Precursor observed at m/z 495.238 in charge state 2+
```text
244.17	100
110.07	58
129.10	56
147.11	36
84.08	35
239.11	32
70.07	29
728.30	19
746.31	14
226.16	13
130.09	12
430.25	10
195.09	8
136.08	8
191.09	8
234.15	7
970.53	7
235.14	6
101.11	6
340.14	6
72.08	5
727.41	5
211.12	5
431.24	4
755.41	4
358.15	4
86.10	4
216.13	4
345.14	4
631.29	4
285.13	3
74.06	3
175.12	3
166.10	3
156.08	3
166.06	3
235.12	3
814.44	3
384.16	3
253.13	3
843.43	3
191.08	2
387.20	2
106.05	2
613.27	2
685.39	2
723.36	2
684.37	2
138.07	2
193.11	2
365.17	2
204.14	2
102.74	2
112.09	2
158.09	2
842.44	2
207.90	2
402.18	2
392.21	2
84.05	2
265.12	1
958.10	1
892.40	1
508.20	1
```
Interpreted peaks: 147.11 [y1 +K], 244.17 [y2 +P], 239.11 [b2 +HT], 402.18 [b3 +Y], 631.29 [b6 +SAA], 746.31 [b7 +D], 129.10 [y1-H2O], 130.09 [y1-NH3], 226.16 [y2-H2O], 384.16 [b3-H2O], 613.27 [b6-H2O], 728.30 [b7-H2O], 211.12 [a2], 265.12 [int(TY)], 345.14 [int(SAAD)], 70.07 [imm. P], 74.06 [imm. T], 84.08 [imm. K-NH3], 101.11 [imm. K], 110.07 [imm. H], 136.08 [imm. Y]
What it could be:
1. HTYSAADPK - almost certain, 99%
Intensity explained: 75%; Bonds covered: 5 of 8; From protein: Urease accessory protein UreG (ureG, A0ABY3ZDH5); Organism: Streptomyces rimosus; Residues the ladder does not order: H1-T2, S4-A6

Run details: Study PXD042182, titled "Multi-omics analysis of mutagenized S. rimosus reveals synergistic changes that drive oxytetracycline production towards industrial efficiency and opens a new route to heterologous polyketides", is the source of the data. The sample under study is from Streptomyces rimosus subsp. rimosus. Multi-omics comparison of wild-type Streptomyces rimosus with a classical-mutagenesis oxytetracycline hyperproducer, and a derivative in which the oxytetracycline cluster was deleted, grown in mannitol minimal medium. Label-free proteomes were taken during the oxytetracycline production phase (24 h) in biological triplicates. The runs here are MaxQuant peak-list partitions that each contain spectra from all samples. Enzymatic digestion was performed using trypsin. The data come from Q Exactive HF. These are deconvoluted peaks, so an ion of higher charge, the precursor included, can appear at its 1+ m/z.